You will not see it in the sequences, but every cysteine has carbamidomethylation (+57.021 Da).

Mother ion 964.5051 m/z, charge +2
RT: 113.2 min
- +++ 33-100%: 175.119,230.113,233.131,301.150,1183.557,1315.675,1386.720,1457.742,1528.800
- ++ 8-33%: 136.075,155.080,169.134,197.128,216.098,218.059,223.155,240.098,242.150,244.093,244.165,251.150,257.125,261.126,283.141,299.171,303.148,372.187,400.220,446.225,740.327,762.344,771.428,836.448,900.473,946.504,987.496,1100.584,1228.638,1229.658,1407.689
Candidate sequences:
* TQAVAAASGALSEAHAAFVR [confident]
PTMs: none; Chemical formula: C83H134N26O27; Stretches of unproven order: T1-Q2, S8-A10, H15-V19
What each peak is: 175.119: y1, 216.098: int ASG, 230.113: b2, 242.150: int AVA, 283.141: b3-H2O, 299.171: int QAV, 301.150: b3, 400.220: b4, 771.428: y7, 900.473: y8, 987.496: y9, 1100.584: y10, 1228.638: b14, 1315.675: y13, 1386.720: y14, 1457.742: y15, 1528.800: y16

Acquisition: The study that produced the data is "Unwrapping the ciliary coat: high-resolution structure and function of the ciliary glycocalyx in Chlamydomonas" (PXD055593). The sample under study is from Chlamydomonas reinhardtii. Sample conditions: strain: M32; genotype: wild type; material: isolated cilia. The peptides come from proteins digested with trypsin. The spectra come from Q Exactive HF, and fragmentation was by HCD.